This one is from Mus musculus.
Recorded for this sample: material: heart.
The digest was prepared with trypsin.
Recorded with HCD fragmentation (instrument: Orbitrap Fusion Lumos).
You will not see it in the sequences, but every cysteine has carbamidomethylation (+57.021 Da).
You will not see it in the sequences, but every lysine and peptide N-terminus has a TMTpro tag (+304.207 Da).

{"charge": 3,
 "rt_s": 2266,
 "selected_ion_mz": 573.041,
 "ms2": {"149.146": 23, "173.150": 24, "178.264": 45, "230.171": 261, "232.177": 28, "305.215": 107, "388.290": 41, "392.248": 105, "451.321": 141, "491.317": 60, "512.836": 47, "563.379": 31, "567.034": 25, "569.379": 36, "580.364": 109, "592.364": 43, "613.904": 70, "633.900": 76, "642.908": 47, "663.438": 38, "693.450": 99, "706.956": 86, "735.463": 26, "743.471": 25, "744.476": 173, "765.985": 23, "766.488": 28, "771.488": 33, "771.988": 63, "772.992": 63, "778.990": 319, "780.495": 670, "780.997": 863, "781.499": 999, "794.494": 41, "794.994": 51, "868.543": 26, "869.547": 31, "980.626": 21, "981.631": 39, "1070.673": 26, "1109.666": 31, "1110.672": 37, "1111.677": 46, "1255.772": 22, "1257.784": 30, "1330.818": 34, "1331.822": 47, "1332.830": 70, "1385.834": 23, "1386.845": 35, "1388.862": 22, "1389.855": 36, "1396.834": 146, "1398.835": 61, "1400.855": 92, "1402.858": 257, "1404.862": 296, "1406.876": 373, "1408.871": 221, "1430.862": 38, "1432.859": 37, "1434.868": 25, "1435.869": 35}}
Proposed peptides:
#1 SVTKLEK (prob. 0.90)
Mods: only the fixed ones; Elemental formula: C59[13C]21H140N12[15N]6O21; Calculated mass: 1716.0967 Da; Matched intensity: 14%; Bonds covered: 6 of 6; Organism: Mus musculus; Order not fixed by the main ion series: none
Peak identities:
305.215  whole tag
392.248  b1
451.321  y1
491.317  b2
512.836  b4²⁺
563.379  y4²⁺
567.034  parent-H2O³⁺
569.379  b5²⁺
580.364  y2
592.364  b3
613.904  y5²⁺
633.900  b6²⁺
663.438  y6²⁺
693.450  y3